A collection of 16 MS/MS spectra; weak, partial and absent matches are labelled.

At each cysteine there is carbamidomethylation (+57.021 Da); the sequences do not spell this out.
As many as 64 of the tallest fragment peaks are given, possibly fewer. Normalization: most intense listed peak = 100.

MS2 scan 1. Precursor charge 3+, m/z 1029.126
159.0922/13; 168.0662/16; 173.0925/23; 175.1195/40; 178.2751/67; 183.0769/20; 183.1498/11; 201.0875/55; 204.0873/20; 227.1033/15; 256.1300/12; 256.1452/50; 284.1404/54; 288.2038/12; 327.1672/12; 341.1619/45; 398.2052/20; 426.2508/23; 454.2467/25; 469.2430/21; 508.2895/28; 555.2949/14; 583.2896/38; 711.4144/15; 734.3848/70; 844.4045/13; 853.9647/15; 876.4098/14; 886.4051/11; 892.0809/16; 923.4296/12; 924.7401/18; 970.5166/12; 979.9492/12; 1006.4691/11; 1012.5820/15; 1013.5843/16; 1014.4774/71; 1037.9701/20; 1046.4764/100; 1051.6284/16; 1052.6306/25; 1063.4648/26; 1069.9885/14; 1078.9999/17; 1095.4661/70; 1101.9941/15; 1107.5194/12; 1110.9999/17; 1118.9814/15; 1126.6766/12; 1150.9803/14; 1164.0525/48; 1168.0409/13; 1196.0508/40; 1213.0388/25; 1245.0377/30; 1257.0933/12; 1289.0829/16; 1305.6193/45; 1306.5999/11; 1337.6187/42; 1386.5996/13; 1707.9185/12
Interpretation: no peptide assigned

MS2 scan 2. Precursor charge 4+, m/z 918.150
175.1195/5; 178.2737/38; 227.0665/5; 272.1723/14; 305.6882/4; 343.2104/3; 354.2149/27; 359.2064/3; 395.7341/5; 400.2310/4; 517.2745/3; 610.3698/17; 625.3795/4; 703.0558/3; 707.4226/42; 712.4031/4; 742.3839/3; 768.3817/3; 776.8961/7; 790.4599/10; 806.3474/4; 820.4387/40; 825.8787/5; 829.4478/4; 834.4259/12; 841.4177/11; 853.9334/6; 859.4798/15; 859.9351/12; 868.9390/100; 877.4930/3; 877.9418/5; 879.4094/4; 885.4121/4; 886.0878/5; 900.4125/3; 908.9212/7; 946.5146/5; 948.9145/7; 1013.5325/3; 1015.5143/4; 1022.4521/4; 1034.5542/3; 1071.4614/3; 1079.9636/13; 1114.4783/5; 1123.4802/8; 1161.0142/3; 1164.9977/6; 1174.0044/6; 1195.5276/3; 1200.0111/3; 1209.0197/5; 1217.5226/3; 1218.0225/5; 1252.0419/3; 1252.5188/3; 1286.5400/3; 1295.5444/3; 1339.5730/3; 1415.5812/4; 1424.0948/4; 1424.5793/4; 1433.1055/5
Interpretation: unassigned

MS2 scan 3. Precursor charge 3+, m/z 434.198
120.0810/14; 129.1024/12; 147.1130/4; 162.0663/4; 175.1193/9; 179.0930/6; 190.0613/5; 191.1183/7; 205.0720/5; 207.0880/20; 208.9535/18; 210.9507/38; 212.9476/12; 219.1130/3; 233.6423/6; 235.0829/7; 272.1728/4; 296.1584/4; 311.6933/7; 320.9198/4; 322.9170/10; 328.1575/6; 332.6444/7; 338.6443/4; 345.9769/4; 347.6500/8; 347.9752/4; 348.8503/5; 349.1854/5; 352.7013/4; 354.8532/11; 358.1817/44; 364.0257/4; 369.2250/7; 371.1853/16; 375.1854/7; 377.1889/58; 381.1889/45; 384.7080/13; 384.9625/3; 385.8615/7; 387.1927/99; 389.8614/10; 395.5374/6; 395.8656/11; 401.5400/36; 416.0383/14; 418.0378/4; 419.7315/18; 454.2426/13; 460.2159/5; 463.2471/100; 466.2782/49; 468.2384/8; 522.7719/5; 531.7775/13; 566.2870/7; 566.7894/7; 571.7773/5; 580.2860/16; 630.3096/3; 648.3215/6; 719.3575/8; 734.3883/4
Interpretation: AS[Phospho]HSSERPPPR 0.80; else ASHS[Phospho]SERPPPR 0.20
Ions assigned under the best match: y1 175.1193, y4 2+ 233.6423, y2 272.1728, y5 2+ 311.6933, y9 3+ 354.8532, y3 369.2250, prec-H3PO4 3+ 401.5400, y7 2+ 419.7315, y8-H2O 2+ 454.2426, int. SSER 460.2159, y8 2+ 463.2471, y4 466.2782, y9-H2O 2+ 522.7719, y9 2+ 531.7775, y10-H3PO4 2+ 566.2870, y10-H3PO4 2+ isotope 566.7894

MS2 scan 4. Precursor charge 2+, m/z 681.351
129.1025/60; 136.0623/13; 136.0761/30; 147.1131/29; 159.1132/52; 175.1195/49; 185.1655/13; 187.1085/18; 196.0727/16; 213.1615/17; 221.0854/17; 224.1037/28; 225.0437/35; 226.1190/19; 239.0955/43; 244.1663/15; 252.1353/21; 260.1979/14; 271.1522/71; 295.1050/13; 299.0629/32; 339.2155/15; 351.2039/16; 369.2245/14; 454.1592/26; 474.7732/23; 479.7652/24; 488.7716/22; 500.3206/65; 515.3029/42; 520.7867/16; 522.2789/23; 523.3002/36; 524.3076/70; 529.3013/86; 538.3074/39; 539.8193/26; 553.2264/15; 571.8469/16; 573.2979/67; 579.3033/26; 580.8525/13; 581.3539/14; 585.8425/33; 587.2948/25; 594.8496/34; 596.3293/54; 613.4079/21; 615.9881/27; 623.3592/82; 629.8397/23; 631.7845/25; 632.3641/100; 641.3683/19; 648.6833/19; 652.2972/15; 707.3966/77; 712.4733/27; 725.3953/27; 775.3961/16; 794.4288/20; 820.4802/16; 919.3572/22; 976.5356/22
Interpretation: RNPPGGKSS[Phospho]LVLG 0.90; else RNPPGGKS[Phospho]SLVLG 0.10
Ions assigned under the best match: int. PPG 252.1353, b2 271.1522, b10-H3PO4 2+ 488.7716, b5 522.2789, b11-H3PO4 2+ 538.3074, b6 579.3033, b11 2+ 587.2948, b12-H3PO4 2+ 594.8496, prec-H3PO4 2+ 632.3641, b7 707.3966, b8 794.4288, b10-H3PO4 976.5356

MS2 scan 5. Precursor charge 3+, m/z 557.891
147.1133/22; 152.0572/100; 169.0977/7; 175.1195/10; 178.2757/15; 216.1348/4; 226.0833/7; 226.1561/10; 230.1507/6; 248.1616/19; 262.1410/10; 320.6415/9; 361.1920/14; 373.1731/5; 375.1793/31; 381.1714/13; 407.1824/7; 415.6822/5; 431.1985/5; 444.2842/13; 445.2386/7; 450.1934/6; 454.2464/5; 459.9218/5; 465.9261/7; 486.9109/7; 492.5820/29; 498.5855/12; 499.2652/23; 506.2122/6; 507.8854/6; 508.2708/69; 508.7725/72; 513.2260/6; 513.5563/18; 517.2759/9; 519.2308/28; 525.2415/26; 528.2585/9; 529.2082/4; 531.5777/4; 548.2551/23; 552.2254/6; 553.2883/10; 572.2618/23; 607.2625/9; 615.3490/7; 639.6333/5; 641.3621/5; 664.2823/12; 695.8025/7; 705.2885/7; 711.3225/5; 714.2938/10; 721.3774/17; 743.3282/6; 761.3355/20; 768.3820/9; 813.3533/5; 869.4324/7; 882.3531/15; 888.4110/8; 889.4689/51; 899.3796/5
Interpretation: KFDHESS[Phospho]PGTDEDK 0.85; else KFDHES[Phospho]SPGTDEDK 0.15
Ions assigned under the best match: y1 147.1133, y2 262.1410, b5-NH3 2+ 320.6415, y3-H2O 373.1731, y7 2+ 381.1714, b7-H3PO4 2+ 407.1824, y8-H3PO4 2+ 415.6822, y4 506.2122, b4 528.2585, y5 607.2625, y6 664.2823, b13-H3PO4 2+ 714.2938, y7-H2O 743.3282, y7 761.3355, b7-H3PO4 813.3533

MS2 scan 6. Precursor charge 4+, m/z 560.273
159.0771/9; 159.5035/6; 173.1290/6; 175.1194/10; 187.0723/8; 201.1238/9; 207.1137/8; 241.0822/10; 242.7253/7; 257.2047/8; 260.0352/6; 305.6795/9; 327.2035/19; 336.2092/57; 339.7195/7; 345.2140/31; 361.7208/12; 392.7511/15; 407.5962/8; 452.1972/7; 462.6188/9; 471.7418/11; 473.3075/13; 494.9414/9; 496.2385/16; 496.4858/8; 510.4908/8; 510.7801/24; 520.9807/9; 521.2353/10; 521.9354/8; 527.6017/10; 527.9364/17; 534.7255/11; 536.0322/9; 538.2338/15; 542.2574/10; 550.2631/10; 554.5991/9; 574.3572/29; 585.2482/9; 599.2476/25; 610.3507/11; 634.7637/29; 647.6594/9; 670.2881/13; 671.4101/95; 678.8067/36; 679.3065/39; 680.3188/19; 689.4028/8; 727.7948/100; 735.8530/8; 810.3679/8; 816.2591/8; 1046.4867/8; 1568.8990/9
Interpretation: SAEKRS[Phospho]AEEEAADLPTKPTK 0.75; else S[Phospho]AEKRSAEEEAADLPTKPTK 0.20
Ions assigned under the best match: b2 159.0771, int. AD 187.0723, y3-H2O 327.2035, y6 2+ 336.2092, y3 345.2140, y7 2+ 392.7511, int. KRS[Phospho] 452.1972, y4 473.3075, b9 2+ 534.7255, y5 574.3572, b10 2+ 599.2476, b11 2+ 634.7637, b12 2+ 670.2881, y6 671.4101, b13-H3PO4 2+ 678.8067, b13-H3PO4 2+ isotope 679.3065, b13 2+ 727.7948, b19 2+ 1046.4867

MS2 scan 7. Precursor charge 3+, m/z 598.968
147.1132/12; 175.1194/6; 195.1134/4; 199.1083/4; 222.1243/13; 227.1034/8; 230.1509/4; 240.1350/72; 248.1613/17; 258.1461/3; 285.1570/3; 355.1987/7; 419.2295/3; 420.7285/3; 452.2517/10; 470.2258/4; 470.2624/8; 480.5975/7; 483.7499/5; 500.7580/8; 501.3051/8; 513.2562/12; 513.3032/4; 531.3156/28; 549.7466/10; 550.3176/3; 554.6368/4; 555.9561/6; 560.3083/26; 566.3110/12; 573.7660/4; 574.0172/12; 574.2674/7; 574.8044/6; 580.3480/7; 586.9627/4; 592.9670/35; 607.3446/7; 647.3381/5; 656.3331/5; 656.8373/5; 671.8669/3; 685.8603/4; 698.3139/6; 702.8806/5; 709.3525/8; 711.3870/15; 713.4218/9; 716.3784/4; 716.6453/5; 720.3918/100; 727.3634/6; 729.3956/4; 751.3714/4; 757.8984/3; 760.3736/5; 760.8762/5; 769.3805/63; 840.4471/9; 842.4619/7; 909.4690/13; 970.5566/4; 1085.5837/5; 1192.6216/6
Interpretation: EKPEKDKEIS[Phospho]PSVTK 0.99
Ions assigned: y1 147.1132, int. PE-CO 199.1083, int. PE 227.1034, a2 230.1509, b2-H2O 240.1350, y2 248.1613, b2 258.1461, b3 355.1987, b7-H2O 2+ 419.2295, int. PEKD 470.2258, b8-H2O 2+ 483.7499, y13 3+ 513.2562, y5-H2O 513.3032, y5 531.3156, y14 3+ 555.9561, prec-H3PO4 3+ 566.3110, prec-H2O 3+ 592.9670, y11-H3PO4 2+ 607.3446, y11 2+ 656.3331, y11 2+ isotope 656.8373, y12-H3PO4 2+ 671.8669, y6 698.3139, b6-H2O 709.3525, y7-H3PO4 713.4218, y13-H3PO4 2+ 720.3918, b6 727.3634, y13-H2O 2+ 760.3736, y13-H2O 2+ isotope 760.8762, y13 2+ 769.3805, y8-H3PO4 842.4619, y9-H3PO4 970.5566, y10-H3PO4 1085.5837

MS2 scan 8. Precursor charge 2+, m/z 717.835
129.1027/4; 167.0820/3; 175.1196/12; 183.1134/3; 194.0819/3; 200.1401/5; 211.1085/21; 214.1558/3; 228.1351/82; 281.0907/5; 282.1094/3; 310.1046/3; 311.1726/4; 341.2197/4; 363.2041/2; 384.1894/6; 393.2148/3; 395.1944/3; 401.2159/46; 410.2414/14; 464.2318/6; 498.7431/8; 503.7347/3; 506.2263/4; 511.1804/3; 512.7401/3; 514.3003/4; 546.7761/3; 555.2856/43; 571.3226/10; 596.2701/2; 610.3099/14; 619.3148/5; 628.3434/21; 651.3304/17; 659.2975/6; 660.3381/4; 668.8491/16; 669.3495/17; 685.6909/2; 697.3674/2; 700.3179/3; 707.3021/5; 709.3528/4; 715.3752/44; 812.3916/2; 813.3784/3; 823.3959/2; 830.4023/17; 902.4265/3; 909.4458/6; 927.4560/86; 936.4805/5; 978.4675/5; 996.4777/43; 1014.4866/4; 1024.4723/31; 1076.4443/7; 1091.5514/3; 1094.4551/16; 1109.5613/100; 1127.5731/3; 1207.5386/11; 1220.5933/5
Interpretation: VQIS[Phospho]PDSGGLPER 0.99
Ions assigned: y1 175.1196, a2 200.1401, b2-NH3 211.1085, b2 228.1351, int. IS[Phospho] 281.0907, b3 341.2197, y3-NH3 384.1894, y3 401.2159, b4-H3PO4 410.2414, y9 2+ 464.2318, y10-H3PO4 2+ 498.7431, y4 514.3003, y11-H3PO4 2+ 555.2856, y5 571.3226, y12-H3PO4 2+ 619.3148, y6 628.3434, y12-H2O 2+ 659.2975, prec-H3PO4 2+ 668.8491, prec-H3PO4 2+ isotope 669.3495, y7-H2O 697.3674, b7-H3PO4 709.3528, y7 715.3752, y8-H2O 812.3916, y8-NH3 813.3784, b9-H3PO4 823.3959, y8 830.4023, y9-H2O 909.4458, y9 927.4560, b10-H3PO4 936.4805, y10-H3PO4 996.4777, y10-H2O 1076.4443, y10 1094.4551, y11-H3PO4 1109.5613, y11 1207.5386

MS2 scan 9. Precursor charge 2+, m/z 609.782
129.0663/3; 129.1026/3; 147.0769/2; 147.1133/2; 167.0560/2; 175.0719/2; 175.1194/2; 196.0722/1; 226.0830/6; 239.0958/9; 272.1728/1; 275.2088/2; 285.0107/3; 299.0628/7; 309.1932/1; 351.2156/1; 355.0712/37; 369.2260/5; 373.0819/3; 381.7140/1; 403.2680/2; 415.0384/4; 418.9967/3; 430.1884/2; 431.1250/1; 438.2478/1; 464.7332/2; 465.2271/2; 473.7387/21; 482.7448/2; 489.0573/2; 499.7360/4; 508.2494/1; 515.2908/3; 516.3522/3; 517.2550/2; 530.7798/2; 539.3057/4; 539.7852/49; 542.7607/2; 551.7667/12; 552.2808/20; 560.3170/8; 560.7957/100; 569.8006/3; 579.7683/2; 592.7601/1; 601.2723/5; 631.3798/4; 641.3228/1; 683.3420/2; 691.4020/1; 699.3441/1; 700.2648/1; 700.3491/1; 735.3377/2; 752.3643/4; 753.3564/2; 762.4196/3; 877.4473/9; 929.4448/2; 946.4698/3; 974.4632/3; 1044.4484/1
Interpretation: unassigned

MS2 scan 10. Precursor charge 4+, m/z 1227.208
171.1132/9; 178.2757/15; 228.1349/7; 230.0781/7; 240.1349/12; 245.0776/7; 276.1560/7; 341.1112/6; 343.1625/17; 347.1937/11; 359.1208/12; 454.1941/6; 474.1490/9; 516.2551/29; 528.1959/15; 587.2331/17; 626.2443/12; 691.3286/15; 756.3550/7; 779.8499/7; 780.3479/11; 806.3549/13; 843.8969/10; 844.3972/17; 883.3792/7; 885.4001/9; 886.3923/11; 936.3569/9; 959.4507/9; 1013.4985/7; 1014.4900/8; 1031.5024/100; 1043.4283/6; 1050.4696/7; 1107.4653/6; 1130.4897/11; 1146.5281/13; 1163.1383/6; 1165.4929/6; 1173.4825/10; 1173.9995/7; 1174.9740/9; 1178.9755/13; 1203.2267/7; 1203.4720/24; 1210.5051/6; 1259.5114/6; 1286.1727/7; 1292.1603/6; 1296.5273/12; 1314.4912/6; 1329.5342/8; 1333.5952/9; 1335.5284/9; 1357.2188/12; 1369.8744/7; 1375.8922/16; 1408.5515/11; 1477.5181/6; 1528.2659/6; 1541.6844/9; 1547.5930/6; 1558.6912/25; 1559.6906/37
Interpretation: unknown

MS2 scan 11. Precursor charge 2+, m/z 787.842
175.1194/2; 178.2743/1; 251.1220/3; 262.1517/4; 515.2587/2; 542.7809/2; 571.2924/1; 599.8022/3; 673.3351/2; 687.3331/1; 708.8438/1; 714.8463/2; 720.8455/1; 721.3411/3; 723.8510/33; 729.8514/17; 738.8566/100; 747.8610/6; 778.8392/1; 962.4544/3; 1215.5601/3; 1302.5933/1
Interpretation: MFGGPGTASRPSS[Phospho]SR 0.45; else MFGGPGTASRPS[Phospho]SSR 0.45
Ions assigned under the best match: y1 175.1194, a2 251.1220, y2 262.1517, y5-H3PO4 515.2587, y11-H3PO4 2+ 542.7809, y12-H3PO4 2+ 571.2924, y13-H3PO4 2+ 599.8022, y14-H3PO4 2+ 673.3351, prec-H3PO4 2+ 738.8566, prec-H2O 2+ 778.8392, b10 962.4544, b13-H3PO4 1215.5601, b14-H3PO4 1302.5933

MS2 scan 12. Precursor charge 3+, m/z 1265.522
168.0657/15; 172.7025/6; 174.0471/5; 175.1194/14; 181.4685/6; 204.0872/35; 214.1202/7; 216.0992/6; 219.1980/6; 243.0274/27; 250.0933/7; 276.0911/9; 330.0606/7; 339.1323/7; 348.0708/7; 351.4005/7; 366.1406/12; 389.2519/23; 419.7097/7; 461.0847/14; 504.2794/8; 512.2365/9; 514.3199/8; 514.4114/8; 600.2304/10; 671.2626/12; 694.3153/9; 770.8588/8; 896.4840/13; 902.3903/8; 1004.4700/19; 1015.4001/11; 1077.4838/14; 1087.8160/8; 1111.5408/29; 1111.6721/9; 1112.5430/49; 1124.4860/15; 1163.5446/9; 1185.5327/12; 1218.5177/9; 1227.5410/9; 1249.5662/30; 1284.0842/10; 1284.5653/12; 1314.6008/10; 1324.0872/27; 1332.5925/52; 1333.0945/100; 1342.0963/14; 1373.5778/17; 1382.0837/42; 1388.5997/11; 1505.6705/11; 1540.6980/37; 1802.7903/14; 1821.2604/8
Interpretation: no reliable match

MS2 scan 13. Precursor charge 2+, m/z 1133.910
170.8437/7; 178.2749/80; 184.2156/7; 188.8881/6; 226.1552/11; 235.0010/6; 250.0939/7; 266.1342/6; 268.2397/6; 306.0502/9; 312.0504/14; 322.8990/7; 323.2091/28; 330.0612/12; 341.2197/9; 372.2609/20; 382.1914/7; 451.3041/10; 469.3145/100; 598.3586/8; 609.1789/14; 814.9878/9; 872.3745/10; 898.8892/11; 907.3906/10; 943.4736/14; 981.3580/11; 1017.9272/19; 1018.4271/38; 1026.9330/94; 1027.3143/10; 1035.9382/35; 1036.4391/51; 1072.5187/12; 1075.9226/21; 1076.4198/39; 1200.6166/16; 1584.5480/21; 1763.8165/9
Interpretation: unidentified

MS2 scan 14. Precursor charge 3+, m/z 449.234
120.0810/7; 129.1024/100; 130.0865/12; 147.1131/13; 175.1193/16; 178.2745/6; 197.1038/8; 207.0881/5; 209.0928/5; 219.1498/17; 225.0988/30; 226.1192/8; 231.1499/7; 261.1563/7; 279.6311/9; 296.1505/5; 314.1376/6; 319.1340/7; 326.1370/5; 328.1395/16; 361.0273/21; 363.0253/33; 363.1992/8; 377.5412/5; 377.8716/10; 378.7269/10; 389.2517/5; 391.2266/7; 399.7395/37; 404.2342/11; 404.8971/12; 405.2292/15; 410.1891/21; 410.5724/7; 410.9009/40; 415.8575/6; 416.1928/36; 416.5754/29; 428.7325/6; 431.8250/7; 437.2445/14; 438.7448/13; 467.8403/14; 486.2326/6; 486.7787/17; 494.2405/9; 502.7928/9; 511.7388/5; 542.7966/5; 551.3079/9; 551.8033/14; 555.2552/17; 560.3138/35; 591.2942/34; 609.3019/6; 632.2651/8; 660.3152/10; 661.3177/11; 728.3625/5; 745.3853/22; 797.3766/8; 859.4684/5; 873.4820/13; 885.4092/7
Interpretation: KFVKGS[Phospho]TEKNK 0.70; else KFVKGST[Phospho]EKNK 0.30
Ions assigned under the best match: Imm-F 120.0810, y1-H2O 129.1024, y1-NH3 130.0865, y1 147.1131, y2 261.1563, y3 389.2517, prec-H3PO4 3+ 416.5754, y8-H3PO4 2+ 437.2445, y8 2+ 486.2326, y9-H3PO4 2+ 486.7787, b10-H3PO4 2+ 551.3079, y10-H3PO4 2+ 560.3138, b10-H2O 2+ 591.2942, y10 2+ 609.3019, y7-H3PO4 745.3853, b8-H3PO4 859.4684, y8-H3PO4 873.4820

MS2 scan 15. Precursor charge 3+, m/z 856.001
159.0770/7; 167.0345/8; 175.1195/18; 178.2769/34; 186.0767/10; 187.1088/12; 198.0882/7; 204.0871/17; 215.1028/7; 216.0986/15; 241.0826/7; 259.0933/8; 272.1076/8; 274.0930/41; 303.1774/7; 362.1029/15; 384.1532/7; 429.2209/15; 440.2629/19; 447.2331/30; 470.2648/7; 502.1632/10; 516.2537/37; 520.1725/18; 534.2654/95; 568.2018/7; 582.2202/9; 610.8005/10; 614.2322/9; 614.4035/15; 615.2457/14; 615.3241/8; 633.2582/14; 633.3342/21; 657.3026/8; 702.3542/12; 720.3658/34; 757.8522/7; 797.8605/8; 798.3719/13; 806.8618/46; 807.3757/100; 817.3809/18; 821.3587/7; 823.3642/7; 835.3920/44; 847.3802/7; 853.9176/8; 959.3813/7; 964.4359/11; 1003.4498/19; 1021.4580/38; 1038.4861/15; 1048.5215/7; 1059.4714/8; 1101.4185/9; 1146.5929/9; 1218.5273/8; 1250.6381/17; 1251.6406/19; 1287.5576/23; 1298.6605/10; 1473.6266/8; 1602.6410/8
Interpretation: GTMDDISQEEGSS[Phospho]QGEDSVSGSQR 0.55; else GTMDDISQEEGS[Phospho]SQGEDSVSGSQR 0.35; else GTMDDIS[Phospho]QEEGSSQGEDSVSGSQR 0.10
Ions assigned under the best match: b2 159.0770, y1 175.1195, int. SV 187.1088, int. SQ-H2O 198.0882, int. SQ 216.0986, int. EE-H2O 241.0826, int. EE 259.0933, b3-H2O 272.1076, y2 303.1774, int. MDD 362.1029, y4-H2O 429.2209, y4 447.2331, b5-H2O 502.1632, y5-H2O 516.2537, b5 520.1725, y5 534.2654, b6-H2O 615.2457, y6-H2O 615.3241, b6 633.2582, y6 633.3342, y7-H2O 702.3542, y7 720.3658, y8-H2O 817.3809, y8 835.3920, b9-H2O 959.3813, y9 964.4359, y10-H2O 1003.4498, y10 1021.4580

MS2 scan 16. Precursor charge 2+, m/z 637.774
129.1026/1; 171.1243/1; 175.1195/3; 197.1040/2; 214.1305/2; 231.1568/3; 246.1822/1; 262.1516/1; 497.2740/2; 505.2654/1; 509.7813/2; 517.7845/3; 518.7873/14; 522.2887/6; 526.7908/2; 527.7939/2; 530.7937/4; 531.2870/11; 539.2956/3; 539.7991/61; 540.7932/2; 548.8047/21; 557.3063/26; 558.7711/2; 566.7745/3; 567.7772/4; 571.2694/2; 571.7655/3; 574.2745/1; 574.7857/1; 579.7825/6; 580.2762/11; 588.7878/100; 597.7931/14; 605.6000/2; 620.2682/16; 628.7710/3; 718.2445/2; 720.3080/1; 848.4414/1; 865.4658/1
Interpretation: not identified

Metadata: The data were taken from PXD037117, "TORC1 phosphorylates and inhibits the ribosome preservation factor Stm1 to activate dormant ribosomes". Species in the dataset: Saccharomyces cerevisiae and Homo sapiens. Cells lysed in guanidine HCl, reduced, alkylated with chloroacetamide, trypsin digested, C18 desalted, Fe(III)-IMAC phosphopeptide enrichment; EASY-nLC 1200 C18 nanoLC, Orbitrap Fusion Lumos DDA with HCD and Orbitrap MS2. The measurements were made on Orbitrap Fusion Lumos.